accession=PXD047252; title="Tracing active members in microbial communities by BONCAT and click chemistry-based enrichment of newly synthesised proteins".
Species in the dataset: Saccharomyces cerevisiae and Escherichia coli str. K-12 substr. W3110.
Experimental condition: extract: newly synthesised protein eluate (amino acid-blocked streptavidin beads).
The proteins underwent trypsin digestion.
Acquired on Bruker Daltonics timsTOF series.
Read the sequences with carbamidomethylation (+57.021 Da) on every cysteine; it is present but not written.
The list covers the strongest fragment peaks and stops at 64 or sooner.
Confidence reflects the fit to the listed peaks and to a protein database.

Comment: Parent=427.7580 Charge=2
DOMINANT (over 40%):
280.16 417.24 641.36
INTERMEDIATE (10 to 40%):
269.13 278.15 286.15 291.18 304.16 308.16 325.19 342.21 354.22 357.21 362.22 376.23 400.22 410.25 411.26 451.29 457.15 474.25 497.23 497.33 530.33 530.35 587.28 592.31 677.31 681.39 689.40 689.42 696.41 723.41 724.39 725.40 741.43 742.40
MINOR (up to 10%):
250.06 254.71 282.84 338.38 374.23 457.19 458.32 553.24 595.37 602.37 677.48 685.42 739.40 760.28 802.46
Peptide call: LPNILER
Confidence in the match: 45%
Not ruled out: LPNLLER, probability 45%
The sequence fits with Ile and with Leu.
Neutral mass: 853.501 Da
Assignments for the leading candidate: 304.16 y2 | 417.24 y3 | 530.33 y4 | 741.43 y6 | 325.19 b3 | 286.15 y2-18 | 400.22 y3-17 | 723.41 y6-18 | 724.39 y6-17 | 362.22 y6-18^2+ | 308.16 b3-17